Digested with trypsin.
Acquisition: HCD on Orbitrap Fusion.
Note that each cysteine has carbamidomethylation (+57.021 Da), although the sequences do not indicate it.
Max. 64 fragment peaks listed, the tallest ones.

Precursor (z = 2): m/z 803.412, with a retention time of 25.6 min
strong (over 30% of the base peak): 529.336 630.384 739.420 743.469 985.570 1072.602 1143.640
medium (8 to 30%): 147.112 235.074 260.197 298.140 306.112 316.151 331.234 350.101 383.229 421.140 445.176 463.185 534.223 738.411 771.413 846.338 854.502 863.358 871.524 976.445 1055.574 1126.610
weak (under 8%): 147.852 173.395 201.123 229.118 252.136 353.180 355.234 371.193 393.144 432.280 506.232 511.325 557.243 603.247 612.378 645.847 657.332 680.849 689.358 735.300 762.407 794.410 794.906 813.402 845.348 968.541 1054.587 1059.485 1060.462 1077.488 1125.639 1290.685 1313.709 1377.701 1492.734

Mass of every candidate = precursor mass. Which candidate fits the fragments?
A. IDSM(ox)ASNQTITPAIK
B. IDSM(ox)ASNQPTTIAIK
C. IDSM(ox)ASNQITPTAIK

Choice C (IDSM(ox)ASNQITPTAIK). Count of matched b and y ions: 21 for A, 19 for B and 24 for C.

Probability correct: 99%
Interpreted peaks: y1 = 147.112, y2 = 260.197, y3 = 331.234, y4 = 432.280, y5 = 529.336, y6 = 630.384, y7 = 743.469, y8 = 871.524, y9 = 985.570, y10 = 1072.602, y11 = 1143.640, y12 = 1290.685, y12^2 = 645.847, y13 = 1377.701, y13^2 = 689.358, y14 = 1492.734, b2 = 229.118, b3 = 316.151, b4 = 463.185, b5 = 534.223, b7 = 735.300, b8 = 863.358, b9 = 976.445, b10 = 1077.488, y5-H2O = 511.325, y6-H2O = 612.378, y8-NH3 = 854.502, y9-NH3 = 968.541, y10-H2O = 1054.587, y10-NH3 = 1055.574, y11-H2O = 1125.639, y11-NH3 = 1126.610, y13-CH4SO = 1313.709, y13-NH3^2 = 680.849, b3-H2O = 298.140, b4-H2O = 445.176, b6-H2O = 603.247, b8-H2O = 845.348, b8-NH3 = 846.338, b10-H2O = 1059.485, b10-NH3 = 1060.462, a2 = 201.123, a5 = 506.232, prec-CH4SO^2 = 771.413, prec-H2O^2 = 794.410, prec-NH3^2 = 794.906, int(SM(ox)) = 235.074, int(SM(ox)A) = 306.112, int(DSM(ox)) = 350.101, int(TPTA) = 371.193, int(PTAI) = 383.229, int(SM(ox)AS) = 393.144, int(DSM(ox)A) = 421.140